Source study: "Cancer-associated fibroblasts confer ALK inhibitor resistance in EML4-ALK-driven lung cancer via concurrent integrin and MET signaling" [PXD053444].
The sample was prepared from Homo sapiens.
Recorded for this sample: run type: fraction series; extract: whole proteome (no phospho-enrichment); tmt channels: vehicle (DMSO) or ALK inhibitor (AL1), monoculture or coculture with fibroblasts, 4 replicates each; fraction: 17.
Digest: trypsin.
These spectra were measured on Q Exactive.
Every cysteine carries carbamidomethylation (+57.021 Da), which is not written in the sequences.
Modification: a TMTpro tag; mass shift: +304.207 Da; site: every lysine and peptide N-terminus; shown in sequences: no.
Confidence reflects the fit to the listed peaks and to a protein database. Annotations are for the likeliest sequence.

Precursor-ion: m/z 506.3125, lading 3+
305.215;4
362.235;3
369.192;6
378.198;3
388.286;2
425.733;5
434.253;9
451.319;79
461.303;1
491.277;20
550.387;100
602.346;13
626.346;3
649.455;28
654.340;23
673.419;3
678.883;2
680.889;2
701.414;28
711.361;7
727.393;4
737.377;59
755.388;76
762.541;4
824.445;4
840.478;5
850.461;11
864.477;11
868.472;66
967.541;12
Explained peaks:
ion	m/z
y1	451.319
y2	550.387
y3	649.455
y4	762.541
b1	362.235
b2	491.277
b3	654.340
b4	755.388
b5	868.472
b6	967.541
b4-H2O	737.377
b5-H2O	850.461
a3	626.346
a4	727.393
a5	840.478
cleaved tag	305.215
What it could be:
* GEYTLVVK (confidence 99%)
Molecular formula: C58[13C]14H119N11[15N]4O19
Backbone bonds with an ion: 7 of 7
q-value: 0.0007
From protein: Filamin-A (FLNA, P21333)
Species: Homo sapiens
Order not shown by the fragments: none